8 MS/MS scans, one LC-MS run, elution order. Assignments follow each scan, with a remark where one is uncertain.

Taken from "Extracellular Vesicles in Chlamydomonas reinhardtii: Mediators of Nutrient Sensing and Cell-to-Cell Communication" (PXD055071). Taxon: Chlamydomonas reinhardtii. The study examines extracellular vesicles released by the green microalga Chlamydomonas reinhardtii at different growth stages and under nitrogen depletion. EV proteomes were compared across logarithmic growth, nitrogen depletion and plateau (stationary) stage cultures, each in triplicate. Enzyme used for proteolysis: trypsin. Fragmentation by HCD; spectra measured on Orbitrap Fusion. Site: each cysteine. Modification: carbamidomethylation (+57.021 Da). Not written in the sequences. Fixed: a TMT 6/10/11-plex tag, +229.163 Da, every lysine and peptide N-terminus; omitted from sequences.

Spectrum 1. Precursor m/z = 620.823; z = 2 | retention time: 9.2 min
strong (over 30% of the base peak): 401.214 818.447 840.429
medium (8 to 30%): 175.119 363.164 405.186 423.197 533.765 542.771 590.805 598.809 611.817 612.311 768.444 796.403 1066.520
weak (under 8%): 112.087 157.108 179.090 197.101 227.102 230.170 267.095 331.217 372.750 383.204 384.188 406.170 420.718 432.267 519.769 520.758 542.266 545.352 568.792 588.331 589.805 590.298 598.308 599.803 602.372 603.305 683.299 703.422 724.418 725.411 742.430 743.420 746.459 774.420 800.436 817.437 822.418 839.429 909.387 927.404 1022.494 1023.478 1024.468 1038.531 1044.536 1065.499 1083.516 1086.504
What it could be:
#1 TTLGTDPER with a sodium ion in place of a proton (+21.982 Da); the site is not settled, probability 90%
Peak assignments: {"y1": 175.119, "y3": 401.214, "b1": 331.217, "b2": 432.267, "b3": 545.352, "b4": 602.372, "b5": 703.422, "b6": 840.429, "b8": 1066.520, "y1-H2O": 157.108, "y3-H2O": 383.204, "y3-NH3": 384.188, "b6-H2O": 822.418, "a8": 1038.531, "precursor-H2O²⁺": 611.817, "precursor-NH3²⁺": 612.311, "PE internal": 227.102, "R-NH3 immonium": 112.087, "tag ion": 230.170}

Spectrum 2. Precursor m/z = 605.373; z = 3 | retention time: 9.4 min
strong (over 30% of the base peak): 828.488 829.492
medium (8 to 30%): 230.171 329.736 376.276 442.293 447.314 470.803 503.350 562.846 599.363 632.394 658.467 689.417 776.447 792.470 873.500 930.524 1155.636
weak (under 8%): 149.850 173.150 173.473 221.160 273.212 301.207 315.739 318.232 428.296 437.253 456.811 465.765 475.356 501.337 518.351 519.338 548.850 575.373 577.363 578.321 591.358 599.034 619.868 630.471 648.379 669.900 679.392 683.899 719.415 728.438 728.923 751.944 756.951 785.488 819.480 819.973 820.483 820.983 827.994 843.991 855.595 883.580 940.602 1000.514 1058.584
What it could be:
#1 AKPQGPSGGGAAK as its M+1 isotope, probability 99%
Molecular formula: C71[13C]12H140N19[15N]3O22 | Theoretical neutral mass: 1812.0826 Da | Intensity explained: 54% | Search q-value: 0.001 | Protein: Uncharacterized protein (CHLRE_01g050700v5, A0A2K3E810)
Peak assignments: {"y1": 376.276, "y2": 447.314, "y3": 518.351, "y4": 575.373, "y5": 632.394, "y6": 689.417, "y7": 776.447, "y8": 873.500, "y8²⁺": 437.253, "y9": 930.524, "y9²⁺": 465.765, "y10": 1058.584, "y11": 1155.636, "y11²⁺": 578.321, "y12²⁺": 756.951, "b1": 301.207, "b2": 658.467, "b2²⁺": 329.736, "b4": 883.580, "b4²⁺": 442.293, "b5": 940.602, "b5²⁺": 470.803, "b7²⁺": 562.846, "b8²⁺": 591.358, "b9²⁺": 619.868, "b10²⁺": 648.379, "b11²⁺": 683.899, "b12²⁺": 719.415, "a1": 273.212, "a2": 630.471, "precursor-H2O³⁺": 599.034, "precursor-NH3³⁺": 599.363, "tag ion": 230.171}

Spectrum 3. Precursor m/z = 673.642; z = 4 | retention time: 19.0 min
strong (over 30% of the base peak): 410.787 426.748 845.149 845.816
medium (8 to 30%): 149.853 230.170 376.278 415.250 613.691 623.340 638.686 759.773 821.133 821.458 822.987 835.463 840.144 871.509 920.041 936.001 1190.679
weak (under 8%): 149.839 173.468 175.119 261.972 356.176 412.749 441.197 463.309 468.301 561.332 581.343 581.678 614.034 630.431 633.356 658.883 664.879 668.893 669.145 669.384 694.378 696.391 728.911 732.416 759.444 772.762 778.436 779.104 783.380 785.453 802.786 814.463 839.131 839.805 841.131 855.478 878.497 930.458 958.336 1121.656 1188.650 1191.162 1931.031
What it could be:
#1 GGAPPSRPPPAEILGEDSKK as its M+1 isotope, probability 98%
Molecular formula: C111[13C]12H203N28[15N]3O35 | Theoretical neutral mass: 2689.5371 Da | Intensity explained: 44% | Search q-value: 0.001 | Protein: Intraflagellar transport protein 43 (IFT43, A8HYP5)
Peak assignments: {"y1": 376.278, "y3²⁺": 410.787, "y4²⁺": 468.301, "y6": 1121.656, "y6²⁺": 561.332, "y11²⁺": 822.987, "y12²⁺": 871.509, "y12³⁺": 581.343, "y13²⁺": 920.041, "y13³⁺": 613.691, "y17³⁺": 759.444, "b3": 415.250, "b6": 696.391, "b7²⁺": 426.748, "b13²⁺": 728.911, "b14²⁺": 785.453, "b16²⁺": 878.497, "b17²⁺": 936.001, "y11-NH3²⁺": 814.463, "b7-NH3": 835.463, "precursor-H2O⁴⁺": 668.893, "precursor-NH3⁴⁺": 669.145, "tag ion": 230.170, "y12³⁺ iso1": 581.678, "y17³⁺ iso1": 759.773}

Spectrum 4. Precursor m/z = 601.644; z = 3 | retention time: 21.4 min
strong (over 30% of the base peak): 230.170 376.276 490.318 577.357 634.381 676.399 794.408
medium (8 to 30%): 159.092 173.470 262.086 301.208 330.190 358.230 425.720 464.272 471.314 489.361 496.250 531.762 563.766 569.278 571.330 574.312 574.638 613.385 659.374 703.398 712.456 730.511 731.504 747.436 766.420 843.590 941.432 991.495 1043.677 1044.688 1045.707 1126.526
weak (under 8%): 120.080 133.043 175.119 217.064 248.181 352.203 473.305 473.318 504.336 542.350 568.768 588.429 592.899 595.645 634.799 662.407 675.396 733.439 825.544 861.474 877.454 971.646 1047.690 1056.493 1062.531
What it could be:
#1 AYIGCM(+15.99)NAWNK as its M+1 isotope, probability 99%
Molecular formula: C74[13C]8H126N18[15N]2O21S2 | Theoretical neutral mass: 1800.9057 Da | Intensity explained: 57% | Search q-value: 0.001
Peak assignments: {"y1": 376.276, "y2": 490.318, "y3": 676.399, "y4": 747.436, "y5": 861.474, "b1": 301.208, "b2": 464.272, "b3": 577.357, "b4": 634.381, "b5": 794.408, "b8": 1126.526, "y3-NH3": 659.374, "y3-NH3²⁺": 330.190, "y6-NH3": 991.495, "y6-NH3²⁺": 496.250, "b8-CH4SO": 1062.531, "M(+15.99)N internal": 262.086, "C(cam) immonium": 133.043, "W immonium": 159.092, "tag ion": 230.170}

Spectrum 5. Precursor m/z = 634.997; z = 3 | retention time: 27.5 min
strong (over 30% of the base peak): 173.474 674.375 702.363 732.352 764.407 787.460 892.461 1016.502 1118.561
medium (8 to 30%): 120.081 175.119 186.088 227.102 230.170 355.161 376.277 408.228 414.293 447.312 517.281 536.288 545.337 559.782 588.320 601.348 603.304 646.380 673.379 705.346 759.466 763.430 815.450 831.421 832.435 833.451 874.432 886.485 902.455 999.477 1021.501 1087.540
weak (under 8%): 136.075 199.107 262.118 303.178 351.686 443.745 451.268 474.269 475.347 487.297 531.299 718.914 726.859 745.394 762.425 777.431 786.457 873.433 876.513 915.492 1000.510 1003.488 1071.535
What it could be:
#1 TGEANLANAVEELGER as its M+1 isotope, probability 99%
Molecular formula: C76[13C]4H133N22[15N]O30 | Theoretical neutral mass: 1900.9693 Da | Intensity explained: 35% | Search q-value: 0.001 | Protein: Uncharacterized protein (CHLRE_18g749797v5, A0A2K3CNK3)
Peak assignments: {"y1": 175.119, "y4": 474.269, "y5": 603.304, "y6": 732.352, "y7": 831.421, "y8": 902.455, "y9": 1016.502, "y10": 1087.540, "b3": 517.281, "b4": 588.320, "b5": 702.363, "b6": 815.450, "b7": 886.485, "y9-NH3": 999.477, "tag ion": 230.170}

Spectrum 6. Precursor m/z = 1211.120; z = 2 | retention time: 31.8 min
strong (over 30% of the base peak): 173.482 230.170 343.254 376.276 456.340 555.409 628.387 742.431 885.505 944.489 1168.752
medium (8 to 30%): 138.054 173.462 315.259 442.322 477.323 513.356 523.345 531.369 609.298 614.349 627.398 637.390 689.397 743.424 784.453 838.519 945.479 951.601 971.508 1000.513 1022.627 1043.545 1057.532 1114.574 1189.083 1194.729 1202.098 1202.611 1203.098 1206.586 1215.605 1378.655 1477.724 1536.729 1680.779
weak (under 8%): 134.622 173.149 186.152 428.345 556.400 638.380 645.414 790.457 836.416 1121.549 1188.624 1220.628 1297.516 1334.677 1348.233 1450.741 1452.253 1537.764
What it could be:
#1 LLGN(+0.98)NSDVYTGGDTFNFK, probability 80%
#2 LLGNN(+0.98)SDVYTGGDTFNFK, probability 15%
The site of the modification is ambiguous.
Peak assignments (best match): {"y1": 376.276, "y2": 523.345, "y3": 637.390, "y4": 784.453, "y5": 885.505, "y6": 1000.513, "y7": 1057.532, "y8": 1114.574, "y9": 1215.605, "y11": 1477.724, "b1": 343.254, "b2": 456.340, "b3": 513.356, "b4": 628.387, "b5": 742.431, "b7": 944.489, "b8": 1043.545, "b13": 1536.729, "b9-H2O": 1188.624, "a1": 315.259, "a2": 428.345, "precursor-H2O²⁺": 1202.098, "precursor-NH3²⁺": 1202.611, "tag ion": 230.170}

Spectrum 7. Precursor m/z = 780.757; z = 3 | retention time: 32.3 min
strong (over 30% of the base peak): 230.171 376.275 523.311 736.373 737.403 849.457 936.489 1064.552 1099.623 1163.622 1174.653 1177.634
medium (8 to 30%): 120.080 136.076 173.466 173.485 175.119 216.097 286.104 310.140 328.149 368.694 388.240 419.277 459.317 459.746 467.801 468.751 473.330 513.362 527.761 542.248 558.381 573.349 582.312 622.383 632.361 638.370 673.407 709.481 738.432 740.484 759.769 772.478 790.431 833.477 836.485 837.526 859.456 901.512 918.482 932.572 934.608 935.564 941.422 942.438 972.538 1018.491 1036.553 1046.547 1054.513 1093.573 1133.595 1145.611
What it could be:
#1 ITEM(+31.99)LSQLPTEVDVM(+15.99)K, probability 90%
Molecular formula: C95[13C]8H176N20[15N]2O34S2 | Theoretical neutral mass: 2339.2370 Da | Intensity explained: 61% | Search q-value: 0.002
Peak assignments: {"y1": 376.275, "y2": 523.311, "y3": 622.383, "y4": 737.403, "y5": 836.485, "y8": 1163.622, "y8²⁺": 582.312, "b3": 573.349, "b4": 736.373, "b5": 849.457, "b6": 936.489, "b7": 1064.552, "b8": 1177.634, "y3-CH4SO": 558.381, "y4-CH4SO": 673.407, "y5-CH4SO": 772.478, "y8-CH4SO": 1099.623, "y8-H2O": 1145.611, "b6-H2O": 918.482, "b7-H2O": 1046.547, "a7": 1036.553, "SQ internal": 216.097, "PTE-H2O internal": 310.140, "PTE internal": 328.149, "PTEVD internal": 542.248, "tag ion": 230.171}

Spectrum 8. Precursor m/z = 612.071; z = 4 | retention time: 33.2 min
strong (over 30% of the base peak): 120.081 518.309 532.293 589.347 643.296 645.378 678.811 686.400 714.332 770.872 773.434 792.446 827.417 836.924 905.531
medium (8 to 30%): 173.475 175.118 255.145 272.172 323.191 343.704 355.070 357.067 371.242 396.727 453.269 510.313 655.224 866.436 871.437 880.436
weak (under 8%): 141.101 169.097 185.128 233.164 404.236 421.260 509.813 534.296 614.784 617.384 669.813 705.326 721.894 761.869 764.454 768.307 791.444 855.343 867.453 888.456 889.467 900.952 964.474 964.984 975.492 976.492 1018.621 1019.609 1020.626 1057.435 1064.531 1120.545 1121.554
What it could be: unknown